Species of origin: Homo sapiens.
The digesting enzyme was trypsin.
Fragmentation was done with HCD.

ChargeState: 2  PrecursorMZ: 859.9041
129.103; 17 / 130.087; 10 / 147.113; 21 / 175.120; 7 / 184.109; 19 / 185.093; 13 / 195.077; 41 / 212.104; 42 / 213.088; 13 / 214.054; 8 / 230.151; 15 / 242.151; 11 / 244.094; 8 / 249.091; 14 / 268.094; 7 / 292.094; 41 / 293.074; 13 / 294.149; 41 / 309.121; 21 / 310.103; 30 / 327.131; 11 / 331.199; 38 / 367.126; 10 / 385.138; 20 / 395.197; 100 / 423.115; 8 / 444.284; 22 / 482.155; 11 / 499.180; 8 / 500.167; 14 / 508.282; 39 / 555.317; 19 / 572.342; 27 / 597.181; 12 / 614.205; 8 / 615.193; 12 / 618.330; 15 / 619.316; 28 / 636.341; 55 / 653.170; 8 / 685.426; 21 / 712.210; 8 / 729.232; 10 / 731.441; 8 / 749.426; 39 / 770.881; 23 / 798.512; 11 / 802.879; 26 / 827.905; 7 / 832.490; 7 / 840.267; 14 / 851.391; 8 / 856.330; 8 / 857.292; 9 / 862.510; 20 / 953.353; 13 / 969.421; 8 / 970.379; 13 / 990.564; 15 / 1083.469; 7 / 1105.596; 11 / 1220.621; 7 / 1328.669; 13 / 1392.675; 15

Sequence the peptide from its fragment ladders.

Since the precursor at m/z 859.9041 has charge 2+, its neutral mass is 1717.794 Da.

We read the y series from the C-terminus, starting from water plus a proton (19.018):
y1 147.113: +128.095 = K
y2 294.149: +147.036 = M(+15.99)
y3 395.197: +101.048 = T
y4 508.282: +113.085 = L/I
y5 636.341: +128.059 = Q
y6 749.426: +113.085 = L/I
y7 862.510: +113.084 = L/I
y8 990.564: +128.054 = Q
y9 1105.596: +115.032 = D
y10 1220.621: +115.025 = D
y12 1392.675: +172.054 = a mass that would fit D + G
From the final y ion to the full peptide (MH+): 326.13 = maybe Y + Y

Beginning at a proton (1.007), read the b ions from the N-terminus:
b2 212.104: +211.097 = a mass that would fit N + P
b3 327.131: +115.027 = D
b5 499.180: +172.049 = a mass that would fit D + G
b6 614.205: +115.025 = D
b7 729.232: +115.027 = D
b8 857.292: +128.060 = Q
b9 970.379: +113.087 = L/I
b10 1083.469: +113.090 = L/I

Together the steps give [gap 211.097]D[gap 172.049]DDQLLQLTM[+15.9949]K, with each open stretch written as its mass. Leu and Ile weigh the same, so both are written L.

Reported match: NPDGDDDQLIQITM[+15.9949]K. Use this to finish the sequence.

211.097 Da is NP, whose residues add up to 211.096.
172.049 Da is GD, whose residues add up to 172.048.
Peptide mass: 1717.783 Da (calculated).

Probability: 0.99
Fragment assignments:
mz,ion
129.103,y1-H2O+
130.087,y1-NH3+
147.113,y1+
184.109,a2+
185.093,int. PD-CO
195.077,b2-NH3+
212.104,b2+
213.088,int. PD
230.151,y2-CH4SO+
242.151,int. QL
244.094,int. DQ
249.091,int. TM[+15.9949]
294.149,y2+
309.121,b3-H2O+
310.103,b3-NH3+
327.131,b3+
331.199,y3-CH4SO+
367.126,b4-NH3+
385.138,int. PDGD
395.197,y3+
444.284,y4-CH4SO+
482.155,b5-NH3+
499.180,b5+
500.167,int. PDGDD
508.282,y4+
572.342,y5-CH4SO+
597.181,b6-NH3+
614.205,b6+
615.193,int. PDGDDD
618.330,y5-H2O+
619.316,y5-NH3+
636.341,y5+
685.426,y6-CH4SO+
712.210,b7-NH3+
729.232,b7+
749.426,y6+
770.881,y14-CH4SO++
798.512,y7-CH4SO+
802.879,y14++
827.905,precursor-CH4SO++
840.267,b8-NH3+
851.391,precursor-NH3++
857.292,b8+
862.510,y7+
953.353,b9-NH3+
970.379,b9+
990.564,y8+
1083.469,b10+
1105.596,y9+
1220.621,y10+
1328.669,y12-CH4SO+
1392.675,y12+